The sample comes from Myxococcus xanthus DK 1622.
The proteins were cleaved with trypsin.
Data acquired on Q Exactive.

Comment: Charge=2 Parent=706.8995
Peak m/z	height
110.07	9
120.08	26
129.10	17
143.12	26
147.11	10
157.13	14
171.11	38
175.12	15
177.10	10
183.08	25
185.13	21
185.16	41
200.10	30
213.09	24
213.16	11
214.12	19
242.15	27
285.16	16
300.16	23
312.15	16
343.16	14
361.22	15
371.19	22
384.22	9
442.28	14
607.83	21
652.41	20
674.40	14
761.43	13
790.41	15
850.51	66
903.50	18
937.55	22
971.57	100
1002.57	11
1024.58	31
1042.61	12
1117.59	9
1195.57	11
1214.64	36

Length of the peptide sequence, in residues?
14 residues.

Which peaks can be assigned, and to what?
y1: 175.12
y6: 674.40
y7: 761.43
y9: 971.57
y10: 1042.61
b2: 171.11
b3: 300.16
b4: 371.19
a2: 143.12
immonium F: 120.08

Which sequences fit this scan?
AVEAAPLSPGFVVR
Estimated probability: 0.98
Further peaks fit a co-eluting peptide: AQPDVLC[Carbamidomethyl]LQELK, 2+, precursor 707.37. Ions: y1 147.11, b2 200.10, y6 790.41, y7 903.50, y8 1002.57, y9 1117.59, y10 1214.64